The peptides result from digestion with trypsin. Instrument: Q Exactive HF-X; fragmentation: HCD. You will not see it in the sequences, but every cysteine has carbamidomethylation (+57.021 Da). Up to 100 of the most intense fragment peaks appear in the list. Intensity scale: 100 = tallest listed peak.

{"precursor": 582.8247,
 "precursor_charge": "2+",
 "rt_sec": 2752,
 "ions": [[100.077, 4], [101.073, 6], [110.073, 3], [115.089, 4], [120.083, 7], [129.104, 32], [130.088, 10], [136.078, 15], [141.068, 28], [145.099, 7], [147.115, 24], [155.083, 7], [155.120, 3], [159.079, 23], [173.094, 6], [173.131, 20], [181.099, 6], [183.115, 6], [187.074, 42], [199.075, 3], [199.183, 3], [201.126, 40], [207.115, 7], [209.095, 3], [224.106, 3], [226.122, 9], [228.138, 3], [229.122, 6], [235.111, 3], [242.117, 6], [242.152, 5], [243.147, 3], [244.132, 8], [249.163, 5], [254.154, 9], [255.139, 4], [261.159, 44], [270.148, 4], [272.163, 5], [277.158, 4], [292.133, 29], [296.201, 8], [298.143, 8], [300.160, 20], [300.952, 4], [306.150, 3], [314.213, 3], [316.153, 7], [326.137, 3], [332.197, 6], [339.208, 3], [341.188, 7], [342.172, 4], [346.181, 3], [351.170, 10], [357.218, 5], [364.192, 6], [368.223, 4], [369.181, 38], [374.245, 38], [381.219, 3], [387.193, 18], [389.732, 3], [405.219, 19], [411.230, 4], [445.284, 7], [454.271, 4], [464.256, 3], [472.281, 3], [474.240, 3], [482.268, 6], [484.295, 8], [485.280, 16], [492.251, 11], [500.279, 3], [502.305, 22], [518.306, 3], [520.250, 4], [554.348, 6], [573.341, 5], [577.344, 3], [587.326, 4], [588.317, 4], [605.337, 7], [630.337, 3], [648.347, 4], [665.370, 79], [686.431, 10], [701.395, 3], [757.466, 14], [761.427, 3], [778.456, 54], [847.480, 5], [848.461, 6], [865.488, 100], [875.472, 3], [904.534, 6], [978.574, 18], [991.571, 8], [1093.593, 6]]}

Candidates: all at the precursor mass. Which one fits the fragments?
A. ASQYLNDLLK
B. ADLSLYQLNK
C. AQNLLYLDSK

B

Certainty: confident, 99%
Ion assignments: 101.073 [Q immonium], 129.104 [y(1)-H2O], 130.088 [y(1)-NH3], 136.078 [Y immonium], 147.115 [y(1)], 159.079 [a(2)], 173.131 [int LS-CO], 183.115 [int LS-H2O], 187.074 [b(2)], 201.126 [int LS], 228.138 [int LN], 229.122 [int DL], 242.152 [int QL], 243.147 [y(2)-H2O], 244.132 [y(2)-NH3], 249.163 [int LY-CO], 261.159 [y(2)], 272.163 [a(3)], 277.158 [int LY], 292.133 [int YQ], 296.201 [int LSL-H2O], 298.143 [int DLS-H2O], 300.160 [b(3)], 314.213 [int LSL], 316.153 [int DLS], 346.181 [int SLY-H2O], 357.218 [y(3)-NH3], 364.192 [int SLY], 369.181 [b(4)-H2O], 374.245 [y(3)], 381.219 [y(6)-NH3²⁺], 387.193 [b(4)], 389.732 [y(6)²⁺], 405.219 [int LYQ], 472.281 [a(5)], 482.268 [b(5)-H2O], 484.295 [y(4)-H2O], 485.280 [y(4)-NH3], 492.251 [int SLYQ], 500.279 [b(5)], 502.305 [y(4)], 518.306 [int LYQL], 648.347 [y(5)-NH3], 665.370 [y(5)], 761.427 [y(6)-NH3], 778.456 [y(6)], 847.480 [y(7)-H2O], 848.461 [y(7)-NH3], 865.488 [y(7)], 978.574 [y(8)], 1093.593 [y(9)]